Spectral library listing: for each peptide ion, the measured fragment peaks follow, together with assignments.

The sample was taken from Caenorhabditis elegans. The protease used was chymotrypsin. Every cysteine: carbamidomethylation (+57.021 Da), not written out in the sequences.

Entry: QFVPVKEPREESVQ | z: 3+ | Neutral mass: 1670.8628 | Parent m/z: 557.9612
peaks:
147.0766 ... 891 = y1,
169.1336 ... 312,
182.0812 ... 125,
197.1287 ... 166,
207.1130 ... 161,
230.1290 ... 242,
235.1080 ... 118,
237.0872 ... 393,
248.1396 ... 385 = a2,
258.1240 ... 542 = b2-H2O,
276.1347 ... 390 = b2,
304.1295 ... 105,
357.1925 ... 425 = b3-H2O,
375.2033 ... 280 = b3,
400.1510 ... 604,
454.2668 ... 104 = internal PVKE,
599.2797 ... 170 = internal PREES,
670.3528 ... 190 = b11++,
698.3492 ... 117 = internal PREESV,
731.4205 ... 215,
827.3934 ... 109 = y7-NH3,
844.4175 ... 373 = y7,
856.4167 ... 107,
927.4901 ... 165,
955.4827 ... 142,
965.5063 ... 198,
973.4600 ... 131 = y8,
1006.5318 ... 148,
1034.5288 ... 412,
1052.5382 ... 637,
1101.5544 ... 234 = y9,
1123.6123 ... 1000,
1133.5961 ... 158,
1151.6071 ... 571,
1222.6809 ... 132,
1297.6765 ... 195 = y11,
1322.6854 ... 118 = b11-NH3,
1390.7140 ... 170,
1408.7239 ... 212 = b12-H2O,
1479.7975 ... 196
Conf.: 99%